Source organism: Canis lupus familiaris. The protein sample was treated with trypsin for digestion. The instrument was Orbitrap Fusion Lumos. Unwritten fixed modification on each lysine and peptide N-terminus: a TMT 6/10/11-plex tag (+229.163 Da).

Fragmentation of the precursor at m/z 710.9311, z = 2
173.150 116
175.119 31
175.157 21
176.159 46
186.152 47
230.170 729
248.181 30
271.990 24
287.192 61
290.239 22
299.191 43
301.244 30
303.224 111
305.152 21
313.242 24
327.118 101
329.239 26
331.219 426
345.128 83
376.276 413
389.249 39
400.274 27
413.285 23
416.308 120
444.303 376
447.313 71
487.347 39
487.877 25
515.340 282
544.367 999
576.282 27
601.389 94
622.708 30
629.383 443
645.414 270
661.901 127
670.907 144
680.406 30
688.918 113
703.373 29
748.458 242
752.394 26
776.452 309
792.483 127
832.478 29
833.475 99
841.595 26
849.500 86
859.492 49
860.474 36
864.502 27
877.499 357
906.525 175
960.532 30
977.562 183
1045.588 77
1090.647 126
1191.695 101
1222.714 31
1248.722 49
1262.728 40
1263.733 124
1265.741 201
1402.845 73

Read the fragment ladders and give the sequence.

Precursor m/z = 710.9311, charge = 2+, neutral mass = 1419.848 Da.

The y ladder begins at 19.018 (water plus a proton) and is read from the C-terminus:
y1 376.276: +357.258 = K(+229.16)
y2 447.313: +71.037 = A
y3 544.367: +97.054 = P
y4 645.414: +101.047 = T
y5 792.483: +147.069 = F
y6 906.525: +114.042 = N
y7 977.562: +71.037 = A
y8 1090.647: +113.085 = L/I
Remainder from the last y ion to MH+: 330.21 = T with the terminal +229.16

Start at 1.007 (a proton) and follow the b series from the N-terminus:
b1 331.219: +330.212 = T with the terminal +229.16
b2 444.303: +113.084 = L/I
b3 515.340: +71.037 = A
b4 629.383: +114.043 = N
b5 776.452: +147.069 = F
b6 877.499: +101.047 = T
b8 1045.588: +168.089 = tentatively A + P, order unknown
Between the last b ion and the whole peptide (MH+ - H2O): 357.26 = K(+229.16)

The matched sequence, TLANFTPAK, has a theoretical mass of 1419.849 Da. The steps do not tell L from I, so the letters chosen there are not shown by the ladders.

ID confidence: 99%
Peaks accounted for: 230.170 [intact tag] | 303.224 [a1] | 331.219 [b1] | 376.276 [y1] | 416.308 [a2] | 444.303 [b2] | 447.313 [y2] | 487.347 [a3] | 515.340 [b3] | 544.367 [y3] | 601.389 [a4] | 629.383 [b4] | 645.414 [y4] | 748.458 [a5] | 776.452 [b5] | 792.483 [y5] | 849.500 [a6] | 859.492 [b6-H2O] | 860.474 [b6-NH3] | 877.499 [b6] | 906.525 [y6] | 960.532 [y7-NH3] | 977.562 [y7] | 1045.588 [b8] | 1090.647 [y8]